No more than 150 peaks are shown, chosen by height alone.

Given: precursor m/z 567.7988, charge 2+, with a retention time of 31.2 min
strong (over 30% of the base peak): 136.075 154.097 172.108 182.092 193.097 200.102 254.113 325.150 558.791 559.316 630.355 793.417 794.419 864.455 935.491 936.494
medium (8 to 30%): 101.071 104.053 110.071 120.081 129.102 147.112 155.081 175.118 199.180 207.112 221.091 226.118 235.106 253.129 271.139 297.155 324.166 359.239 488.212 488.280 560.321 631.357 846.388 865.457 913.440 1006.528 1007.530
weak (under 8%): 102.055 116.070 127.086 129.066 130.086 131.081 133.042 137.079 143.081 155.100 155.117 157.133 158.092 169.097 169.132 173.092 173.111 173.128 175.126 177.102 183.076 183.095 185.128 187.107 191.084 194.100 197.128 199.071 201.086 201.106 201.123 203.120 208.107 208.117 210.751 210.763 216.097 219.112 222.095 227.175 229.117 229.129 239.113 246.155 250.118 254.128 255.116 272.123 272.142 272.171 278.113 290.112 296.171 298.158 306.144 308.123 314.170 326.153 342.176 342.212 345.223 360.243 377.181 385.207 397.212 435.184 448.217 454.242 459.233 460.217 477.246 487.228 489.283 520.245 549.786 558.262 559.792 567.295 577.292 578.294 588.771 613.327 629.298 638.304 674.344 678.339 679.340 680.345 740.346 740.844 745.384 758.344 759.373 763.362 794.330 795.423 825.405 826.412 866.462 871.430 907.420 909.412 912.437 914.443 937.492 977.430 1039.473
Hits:
1. QAAAYAAELAR	almost certain, 99%
Modifications: none | Elemental formula: C49H79N15O16 | Calculated mass: 1133.5829 Da | Bonds covered: 10 of 10 | Observed mass: 1133.583 Da | Residues whose order the peaks leave open: none
Peak identities: a1 (101.07), immonium E (102.06), immonium Y (136.08), immonium Y iso1 (137.08), internal-AA (143.08), internal-LA-CO (157.13), y1-NH3 (158.09), a2 (172.11), internal-AE-CO (173.09), a2 iso1 (173.11), y1 (175.12), b2-H2O (182.09), b2-NH3 (183.08), b2-H2O iso1 (183.10), internal-LA (185.13), b2 (200.10), internal-AE (201.09), b2 iso1 (201.11), internal-AY-CO (207.11), internal-AY-CO iso1 (208.12), y2-NH3 (229.13), internal-AY (235.11), y2 (246.16), b3-H2O (253.13), b3-NH3 (254.11), b3-NH3 iso1 (255.12), b3 (271.14), internal-AAE (272.12), b3 iso1 (272.14), internal-AAY (306.14), internal-AEL (314.17), b4-H2O (324.17), b4-NH3 (325.15), b4-NH3 iso1 (326.15), b4 (342.18), y3-NH3 (342.21), y3 (359.24), y3 iso1 (360.24), internal-AAAY (377.18), internal-AAEL (385.21), y7^2+ (397.21), internal-YAAE (435.18), b5-H2O (487.23), b5-NH3 (488.21), y4 (488.28), y4 iso1 (489.28), b6-H2O (558.26), precursor-H2O^2+ (558.79), y5 (559.32), y5 iso1 (560.32), y6-NH3 (613.33), b7-H2O (629.30), y6 (630.36), y6 iso1 (631.36), b8-H2O (758.34), y7 (793.42), y7 iso1 (794.42), y7 iso2 (795.42), y8 (864.46), y8 iso1 (865.46), y8 iso2 (866.46), b9-H2O (871.43), y9 (935.49), y9 iso1 (936.49), y9 iso2 (937.49), y10 (1006.53), y10 iso1 (1007.53)
Likely interfering peptide: GYSFTTTAER, 2+, precursor 566.77. Ions: b2 (221.09), b3 (308.12), y5 (577.29), y6 (678.34), y7 (825.41), y8 (912.44)

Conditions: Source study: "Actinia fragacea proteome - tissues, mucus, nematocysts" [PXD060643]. Organism of origin: Actinia fragacea. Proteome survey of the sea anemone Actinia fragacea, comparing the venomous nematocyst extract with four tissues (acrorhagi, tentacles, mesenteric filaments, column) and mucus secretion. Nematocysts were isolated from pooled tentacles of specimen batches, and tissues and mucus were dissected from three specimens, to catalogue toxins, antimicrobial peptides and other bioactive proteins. Cleaved with trypsin. Instrument: Q Exactive HF.